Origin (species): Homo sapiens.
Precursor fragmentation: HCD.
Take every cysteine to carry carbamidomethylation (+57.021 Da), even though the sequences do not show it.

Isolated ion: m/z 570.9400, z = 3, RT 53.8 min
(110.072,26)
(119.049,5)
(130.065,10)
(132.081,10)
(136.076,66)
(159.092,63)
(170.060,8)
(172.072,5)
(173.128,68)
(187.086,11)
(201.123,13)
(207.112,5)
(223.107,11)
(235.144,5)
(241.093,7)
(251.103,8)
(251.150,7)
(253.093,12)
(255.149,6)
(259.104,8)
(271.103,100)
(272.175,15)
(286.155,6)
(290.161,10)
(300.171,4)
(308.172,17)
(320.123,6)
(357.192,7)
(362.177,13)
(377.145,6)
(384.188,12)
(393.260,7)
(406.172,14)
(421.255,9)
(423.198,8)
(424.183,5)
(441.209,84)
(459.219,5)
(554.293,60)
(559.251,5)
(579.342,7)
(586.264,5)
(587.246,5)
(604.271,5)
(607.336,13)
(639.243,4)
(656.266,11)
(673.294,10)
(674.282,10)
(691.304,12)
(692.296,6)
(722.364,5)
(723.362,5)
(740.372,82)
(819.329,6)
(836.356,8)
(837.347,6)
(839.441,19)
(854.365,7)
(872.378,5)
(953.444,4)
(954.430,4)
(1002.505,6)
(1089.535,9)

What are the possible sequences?
SIGNSYSYVWIGLHD
Certainty: almost certain, 99%
Alternative assignments: none

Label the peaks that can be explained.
[(271.103, "y2"), (384.188, "y3"), (441.209, "y4"), (554.293, "y5"), (740.372, "y6"), (839.441, "y7"), (1002.505, "y8"), (1089.535, "y9"), (201.123, "b2"), (459.219, "b5"), (872.378, "b8"), (253.093, "y2-H2O"), (423.198, "y4-H2O"), (722.364, "y6-H2O"), (604.271, "b6-H2O"), (691.304, "b7-H2O"), (854.365, "b8-H2O"), (953.444, "b9-H2O"), (173.128, "a2"), (172.072, "internal-GN"), (223.107, "internal-SY-CO"), (241.093, "internal-GNS-H2O"), (251.103, "internal-SY"), (251.150, "internal-LH"), (259.104, "internal-GNS"), (272.175, "internal-WI-CO"), (286.155, "internal-VW"), (300.171, "internal-WI"), (308.172, "internal-GLH"), (357.192, "internal-WIG"), (421.255, "internal-IGLH"), (110.072, "imm H"), (136.076, "imm Y"), (159.092, "imm W")]

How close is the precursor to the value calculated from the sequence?
Error in ppm: -3.9 (calculated m/z 570.9423).